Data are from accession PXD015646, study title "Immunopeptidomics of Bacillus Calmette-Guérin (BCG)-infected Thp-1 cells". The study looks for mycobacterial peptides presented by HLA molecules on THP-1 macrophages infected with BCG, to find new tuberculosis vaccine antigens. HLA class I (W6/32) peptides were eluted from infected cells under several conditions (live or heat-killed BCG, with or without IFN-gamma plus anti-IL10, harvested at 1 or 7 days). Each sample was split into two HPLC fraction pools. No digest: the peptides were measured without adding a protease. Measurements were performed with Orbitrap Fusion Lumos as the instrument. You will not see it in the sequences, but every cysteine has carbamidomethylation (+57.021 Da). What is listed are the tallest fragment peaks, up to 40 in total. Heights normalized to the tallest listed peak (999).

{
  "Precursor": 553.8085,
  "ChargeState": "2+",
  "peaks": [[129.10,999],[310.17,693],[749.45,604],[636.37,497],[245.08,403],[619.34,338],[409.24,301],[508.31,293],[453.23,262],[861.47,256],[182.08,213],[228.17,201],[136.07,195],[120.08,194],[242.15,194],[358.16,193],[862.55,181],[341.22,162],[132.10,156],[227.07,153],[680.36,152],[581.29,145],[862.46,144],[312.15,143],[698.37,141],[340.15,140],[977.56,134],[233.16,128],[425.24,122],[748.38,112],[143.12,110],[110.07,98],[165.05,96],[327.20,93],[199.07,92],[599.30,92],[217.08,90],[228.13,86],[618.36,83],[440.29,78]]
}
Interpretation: EDILQVVKY (99%)
Error: +0.5 ppm; Explained intensity: 67%; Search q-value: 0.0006; Protein match: DNA repair protein REV1 (REV1, Q9UBZ9); Location: 1185-1193; Observed mass: 1105.602 Da
Ion assignments: 136.07 (imm Y); 182.08 (y1); 217.08 (a2); 227.07 (b2-H2O); 228.13 (internal QV); 228.17 (internal VK); 242.15 (internal LQ); 245.08 (b2); 310.17 (y2); 327.20 (internal QVV); 340.15 (b3-H2O); 341.22 (internal LQV); 358.16 (b3); 409.24 (y3); 440.29 (internal LQVV); 453.23 (b4-H2O); 508.31 (y4); 581.29 (b5-H2O); 599.30 (b5); 619.34 (y5-NH3); 636.37 (y5); 680.36 (b6-H2O); 698.37 (b6); 749.45 (y6); 977.56 (y8)